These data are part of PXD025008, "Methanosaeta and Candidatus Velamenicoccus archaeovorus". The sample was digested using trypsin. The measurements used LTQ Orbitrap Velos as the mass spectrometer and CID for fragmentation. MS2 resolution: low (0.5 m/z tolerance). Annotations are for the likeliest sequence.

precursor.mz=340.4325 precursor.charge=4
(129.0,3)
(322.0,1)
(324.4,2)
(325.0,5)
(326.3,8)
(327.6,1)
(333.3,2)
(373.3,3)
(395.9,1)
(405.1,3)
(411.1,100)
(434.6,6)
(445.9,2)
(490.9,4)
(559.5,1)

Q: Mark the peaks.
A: y8++ = 490.9 | y9+++ +H = 373.3 | y10+++ +I = 411.1 | b2 +GA = 129.0

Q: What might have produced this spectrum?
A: GAIHLSDENFKK, probable

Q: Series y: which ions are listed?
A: y8, y9 and y10.

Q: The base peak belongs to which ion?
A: The annotation at m/z 411.1 is y10+++, which stands for the last 10 residues (IHLSDENFKK), charge 3+.

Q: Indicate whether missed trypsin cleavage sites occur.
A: Yes: after K11 (1 in all).